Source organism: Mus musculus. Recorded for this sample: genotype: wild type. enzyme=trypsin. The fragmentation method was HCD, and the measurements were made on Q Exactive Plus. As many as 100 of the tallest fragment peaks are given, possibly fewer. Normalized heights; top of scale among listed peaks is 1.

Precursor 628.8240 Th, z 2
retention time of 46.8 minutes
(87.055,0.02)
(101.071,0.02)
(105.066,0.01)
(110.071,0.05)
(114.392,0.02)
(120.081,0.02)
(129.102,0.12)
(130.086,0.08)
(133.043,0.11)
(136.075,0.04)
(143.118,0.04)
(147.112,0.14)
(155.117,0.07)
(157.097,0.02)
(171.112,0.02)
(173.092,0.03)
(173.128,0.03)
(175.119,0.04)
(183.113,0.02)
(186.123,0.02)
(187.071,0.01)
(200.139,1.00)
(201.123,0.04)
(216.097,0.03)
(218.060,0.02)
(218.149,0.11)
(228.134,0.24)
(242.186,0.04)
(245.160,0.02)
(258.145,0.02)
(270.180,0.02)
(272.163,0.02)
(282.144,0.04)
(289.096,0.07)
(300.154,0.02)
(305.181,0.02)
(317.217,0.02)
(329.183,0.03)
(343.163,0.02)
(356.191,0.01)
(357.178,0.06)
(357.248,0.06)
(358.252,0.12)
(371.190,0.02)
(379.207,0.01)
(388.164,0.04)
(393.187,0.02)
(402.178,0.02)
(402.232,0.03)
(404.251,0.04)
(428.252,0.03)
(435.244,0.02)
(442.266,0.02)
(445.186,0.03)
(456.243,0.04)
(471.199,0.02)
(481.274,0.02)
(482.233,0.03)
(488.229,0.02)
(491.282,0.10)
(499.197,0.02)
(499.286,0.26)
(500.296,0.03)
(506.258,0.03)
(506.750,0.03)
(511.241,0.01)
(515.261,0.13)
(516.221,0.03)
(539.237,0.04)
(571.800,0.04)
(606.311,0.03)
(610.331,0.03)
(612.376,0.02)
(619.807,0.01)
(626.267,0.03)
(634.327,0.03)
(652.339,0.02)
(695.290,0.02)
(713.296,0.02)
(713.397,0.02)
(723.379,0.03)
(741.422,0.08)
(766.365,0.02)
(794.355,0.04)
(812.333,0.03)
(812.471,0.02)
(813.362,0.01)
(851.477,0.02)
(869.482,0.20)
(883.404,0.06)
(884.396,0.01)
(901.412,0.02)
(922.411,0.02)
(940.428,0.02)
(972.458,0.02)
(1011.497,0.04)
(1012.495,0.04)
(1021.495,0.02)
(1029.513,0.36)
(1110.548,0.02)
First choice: (cam)-GLC(cam)GAIHSSVAK [likely, 80%]
Interpreted peaks: 147.112 = y1; 218.149 = y2; 317.217 = y3; 404.251 = y4; 491.282 = y5; 741.422 = y7; 869.482 = y9; 435.244 = y9++; 1029.513 = y10; 515.261 = y10++; 571.800 = y11++; 228.134 = b2; 388.164 = b3; 445.186 = b4; 516.221 = b5; 766.365 = b7; 940.428 = b9; 129.102 = y1-H2O; 130.086 = y1-NH3; 201.123 = y2-NH3; 610.331 = y6-H2O; 851.477 = y9-H2O; 1011.497 = y10-H2O; 1012.495 = y10-NH3; 506.258 = y10-H2O++; 506.750 = y10-NH3++; 922.411 = b9-H2O; 1021.495 = b10-H2O; 511.241 = b10-H2O++; 87.055 = a1; 200.139 = a2; 488.229 = a5; 143.118 = VA-CO internal; 171.112 = VA internal; 218.060 = C(cam)G internal; 258.145 = SVA internal; 289.096 = C(cam)GA internal; 379.207 = GAIH internal; 402.178 = LC(cam)GA internal; 110.071 = immonium H; 133.043 = immonium C(cam)